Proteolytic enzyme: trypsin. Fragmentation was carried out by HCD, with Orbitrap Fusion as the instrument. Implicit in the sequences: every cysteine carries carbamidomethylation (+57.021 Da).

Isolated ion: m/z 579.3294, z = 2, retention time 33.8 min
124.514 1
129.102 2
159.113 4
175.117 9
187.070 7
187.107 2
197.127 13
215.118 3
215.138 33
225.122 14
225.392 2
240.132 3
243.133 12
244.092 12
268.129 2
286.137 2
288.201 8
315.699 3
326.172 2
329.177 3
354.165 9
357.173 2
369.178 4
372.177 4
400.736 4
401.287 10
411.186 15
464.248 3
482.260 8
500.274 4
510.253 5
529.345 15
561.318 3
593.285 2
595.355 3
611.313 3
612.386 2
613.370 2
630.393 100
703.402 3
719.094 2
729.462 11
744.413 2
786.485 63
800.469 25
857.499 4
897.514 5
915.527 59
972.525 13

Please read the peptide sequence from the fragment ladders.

Precursor (2+) at m/z 579.3294: neutral mass 1156.644 Da.

Here is the y series, read from the C-terminus and starting from water plus a proton (19.018):
y1 175.117: +156.099 = R
y2 288.201: +113.084 = L/I
y3 401.287: +113.086 = L/I
y4 529.345: +128.058 = Q
y5 630.393: +101.048 = T
y6 729.462: +99.069 = V
y7 786.485: +57.023 = G
y8 915.527: +129.042 = E
Step from the final y ion to the whole peptide (MH+): 242.12 = a gap, perhaps E + L/I, or K + N

The b ladder begins at 1.007 (a proton) and is read from the N-terminus:
b2 243.133: +242.126 = a gap, perhaps E + L/I, or K + N
b3 372.177: +129.044 = E

Combined: [242.126]EGVTQLLR. These steps give only the mass of each gap. Read L as L or I.

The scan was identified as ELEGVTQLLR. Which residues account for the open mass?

- EL: calculated 242.127, observed 242.126
Its calculated mass is 1156.645 Da, and the precursor gives 1156.644.

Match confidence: almost certain, 99%
What each peak is: 175.117 y1, 288.201 y2, 401.287 y3, 529.345 y4, 630.393 y5, 315.699 y5++, 729.462 y6, 786.485 y7, 915.527 y8, 243.133 b2, 372.177 b3, 612.386 y5-H2O, 613.370 y5-NH3, 897.514 y8-H2O, 225.122 b2-H2O, 354.165 b3-H2O, 411.186 b4-H2O, 510.253 b5-H2O, 215.138 a2, 187.070 internal EG